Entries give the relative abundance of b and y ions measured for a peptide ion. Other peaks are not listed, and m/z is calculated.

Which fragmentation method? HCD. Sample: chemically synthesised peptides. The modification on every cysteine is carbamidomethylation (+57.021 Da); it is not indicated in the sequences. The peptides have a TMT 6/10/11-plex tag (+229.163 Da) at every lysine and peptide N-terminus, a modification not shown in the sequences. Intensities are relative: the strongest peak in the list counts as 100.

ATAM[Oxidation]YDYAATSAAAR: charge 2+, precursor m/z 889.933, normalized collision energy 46
175.119	86	y1
246.156	14	y2
301.207	100	b1
317.193	11	y3
388.230	28	y4
402.255	71	b2
473.292	64	b3
475.262	37	y5
576.310	9	y6
620.328	17	b4
647.347	7	y7
718.384	12	y8
881.448	62	y9
898.418	12	b6
996.474	5	y10
1159.538	11	y11

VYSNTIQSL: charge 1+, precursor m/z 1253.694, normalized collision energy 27
329.239	26	b1
347.193	3	y3
492.302	29	b2
579.334	20	b3
675.367	3	y6
693.377	27	b4
762.399	1	y7
794.425	64	b5
907.509	100	b6
925.463	5	y8
1035.567	81	b7
1122.599	40	b8

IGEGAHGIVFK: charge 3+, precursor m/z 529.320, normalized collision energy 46
343.254	13	b1
376.276	33	y1
397.722	27	b6^2
400.276	8	b2
426.232	22	b7^2
465.292	2	y6^2
523.344	42	y2
529.318	26	b3
586.340	72	b4
622.413	26	y3
657.377	100	b5
735.497	5	y4
792.518	10	y5
794.436	2	b6
851.457	3	b7

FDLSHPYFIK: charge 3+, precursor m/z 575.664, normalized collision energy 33
376.276	48	y1
377.239	2	b1
415.224	38	b5^2
448.776	49	y5^2
463.750	8	b6^2
489.360	55	y2
492.266	20	b2
517.305	3	y6^2
545.282	18	b7^2
605.350	17	b3
617.363	6	y8^2
618.816	10	b8^2
636.428	100	y3
692.382	75	b4
799.492	38	y4
829.441	55	b5
896.544	47	y5

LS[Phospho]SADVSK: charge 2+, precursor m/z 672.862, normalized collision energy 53
343.254	99	b1
376.276	100	y1
463.308	48	y2
562.376	33	y3
677.403	9	y4

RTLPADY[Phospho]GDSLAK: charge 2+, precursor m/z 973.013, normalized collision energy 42
376.276	95	y1
386.271	58	b1
447.313	57	y2
487.319	21	b2
560.397	17	y3
600.403	34	b3
647.429	71	y4
649.803	4	b9^2
762.456	5	y5
768.493	11	b5
819.477	7	y6
883.520	100	b6
1062.507	13	y7
1177.534	3	y8
1298.598	12	b9
1345.624	8	y10

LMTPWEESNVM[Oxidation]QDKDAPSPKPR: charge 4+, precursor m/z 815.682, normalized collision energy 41
175.119	21	y1
272.172	18	y2
343.254	51	b1
363.745	12	y4^2
407.261	4	y5^2
455.787	19	y6^2
474.295	41	b2
485.301	10	y9^3
491.306	100	y7^2
548.819	3	y8^2
575.342	89	b3
672.395	5	b4
726.482	15	y4
727.448	32	y9^2
784.962	9	y10^2
848.991	11	y11^2
858.474	27	b5
910.567	30	y6
922.509	3	y12^2
981.604	57	y7
987.517	17	b6
1072.580	3	y15^2
1096.631	7	y8
1116.560	7	b7
1203.592	3	b8
1317.635	3	b9

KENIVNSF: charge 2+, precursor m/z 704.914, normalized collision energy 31
166.086	3	y1
253.118	9	y2
367.161	5	y3
466.230	1	y4
472.302	76	b4^2
521.837	100	b5^2
578.858	97	b6^2
587.428	3	b1
622.374	42	b7^2
716.471	2	b2
830.514	5	b3
943.598	8	b4
1042.666	9	b5
1156.709	3	b6

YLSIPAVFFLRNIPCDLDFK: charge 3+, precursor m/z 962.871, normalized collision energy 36
376.276	26	y1
393.234	51	b1
506.318	35	b2
523.344	100	y2
562.286	7	y7^2
593.350	73	b3
638.371	11	y3
706.434	53	b4
751.455	40	y4
753.900	3	y10^2
768.961	9	b11^2
803.486	3	b5
810.443	2	y11^2
825.982	8	b12^2
866.482	6	y5
874.524	16	b6
882.524	8	b13^2
931.051	2	b14^2
957.511	13	y13^2
973.592	19	b7
1007.045	2	y14^2
1042.564	4	y15^2
1068.579	36	b16^2
1091.090	68	y16^2
1120.660	11	b8
1123.566	54	y7
1147.632	9	y17^2
1182.635	39	b18^2
1191.148	22	y18^2
1236.650	6	y8
1247.690	17	y19^2
1267.729	4	b9
1350.693	8	y9
1380.813	3	b10

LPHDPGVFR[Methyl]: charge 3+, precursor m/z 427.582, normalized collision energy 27
189.135	3	y1
289.187	41	b3^2
295.176	33	y5^2
336.203	3	y2
343.254	25	b1
346.700	100	b4^2
352.690	2	y6^2
395.226	1	b5^2
423.737	2	b6^2
435.271	3	y3
440.307	16	b2
469.746	1	y8^2
492.293	12	y4
577.366	4	b3
589.346	63	y5
692.393	9	b4
704.373	5	y6

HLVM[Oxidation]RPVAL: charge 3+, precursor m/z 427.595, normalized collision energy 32
132.102	41	y1
184.118	10	b1^2
203.139	14	y2
240.660	9	b2^2
290.194	4	b3^2
363.712	2	b4^2
367.229	100	b1
399.260	3	y4
441.763	11	b5^2
480.313	42	b2
490.289	5	b6^2
539.823	28	b7^2
555.361	6	y5
575.342	19	b8^2
579.382	4	b3
702.397	14	y6
801.465	4	y7

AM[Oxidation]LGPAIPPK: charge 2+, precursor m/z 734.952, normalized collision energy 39
301.207	23	b1
376.276	63	y1
448.243	12	b2
473.328	26	y2
561.327	5	b3
570.381	100	y3
618.348	7	b4
683.465	5	y4
786.438	9	b6
851.555	3	y6
899.522	6	b7
908.577	2	y7

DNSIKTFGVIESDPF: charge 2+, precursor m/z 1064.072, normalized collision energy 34
166.086	2	y1
263.139	63	y2
345.197	17	b1
378.166	4	y3
459.240	4	b2
546.272	10	b3
632.869	15	b7^2
659.356	10	b4
661.379	61	b8^2
710.914	65	b9^2
767.456	31	b10^2
831.977	35	b11^2
875.493	11	b12^2
933.006	100	b13^2
981.533	1	b14^2
1016.614	8	b5
1117.662	5	b6
1264.730	4	b7
1321.752	6	b8
1420.820	5	b9
1533.904	2	b10
1662.947	1	b11
1865.006	3	b13

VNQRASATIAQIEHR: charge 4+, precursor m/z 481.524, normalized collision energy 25
156.593	4	y2^2
175.119	7	y1
221.114	1	y3^2
277.656	9	y4^2
312.178	18	y2
341.685	6	y5^2
377.204	13	y6^2
433.746	1	y7^2
441.220	35	y3
478.777	11	b7^2
529.301	88	b8^2
554.305	42	y4
583.658	2	b14^3
585.843	100	b9^2
621.362	66	b10^2
682.363	26	y5
685.391	53	b11^2
741.933	4	b12^2
753.400	13	y6
806.454	5	b13^2
1057.595	1	b8